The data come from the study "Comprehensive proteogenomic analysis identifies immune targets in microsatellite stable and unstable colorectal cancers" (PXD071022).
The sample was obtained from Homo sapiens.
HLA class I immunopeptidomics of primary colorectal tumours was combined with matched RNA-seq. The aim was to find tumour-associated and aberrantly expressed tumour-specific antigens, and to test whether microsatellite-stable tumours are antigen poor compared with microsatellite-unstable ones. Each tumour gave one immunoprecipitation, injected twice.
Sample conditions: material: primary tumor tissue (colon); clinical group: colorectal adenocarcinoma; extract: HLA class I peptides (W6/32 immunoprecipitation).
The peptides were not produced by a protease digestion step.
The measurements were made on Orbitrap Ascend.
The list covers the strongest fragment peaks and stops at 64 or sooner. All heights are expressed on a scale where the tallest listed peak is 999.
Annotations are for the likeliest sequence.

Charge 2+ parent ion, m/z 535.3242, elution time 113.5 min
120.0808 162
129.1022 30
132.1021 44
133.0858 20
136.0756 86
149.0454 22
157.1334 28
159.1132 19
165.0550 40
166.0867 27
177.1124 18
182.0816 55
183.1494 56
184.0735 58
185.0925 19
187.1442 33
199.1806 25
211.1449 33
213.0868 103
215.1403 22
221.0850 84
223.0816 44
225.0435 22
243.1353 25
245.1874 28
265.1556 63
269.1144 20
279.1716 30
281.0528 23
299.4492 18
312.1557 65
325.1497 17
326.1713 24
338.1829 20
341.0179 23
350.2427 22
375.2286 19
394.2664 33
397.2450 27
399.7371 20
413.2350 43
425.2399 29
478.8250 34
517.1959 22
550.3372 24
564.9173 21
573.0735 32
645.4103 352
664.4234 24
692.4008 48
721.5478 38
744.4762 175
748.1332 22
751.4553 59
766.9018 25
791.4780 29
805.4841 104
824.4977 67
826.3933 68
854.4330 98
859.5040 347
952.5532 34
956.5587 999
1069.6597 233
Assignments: 132.1021: y1 +L; 279.1716: y2 +F; 645.4103: y5 +PRI; 744.4762: y6 +V; 859.5040: y7 +D; 956.5587: y8 +P; 211.1449: b2 +LP; 326.1713: b3 +D; 425.2399: b4 +V; 791.4780: b7 +PRI; 183.1494: a2; 397.2450: a4; 185.0925: int. PD-CO; 213.0868: int. PD; 312.1557: int. PDV; 120.0808: imm(F)
Suggested sequence: LPDVPRIFL
Estimated confidence: firm
Modifications: none; Elemental formula: C52H84N12O12; Theoretical neutral mass: 1068.6332 Da; Explained intensity: 56%; Source protein: Solute carrier family 67 member A1 (SLC67A1, Q96BI1); Protein positions: 237-245; Organism: Homo sapiens; Residues whose order the peaks leave open: P5-I7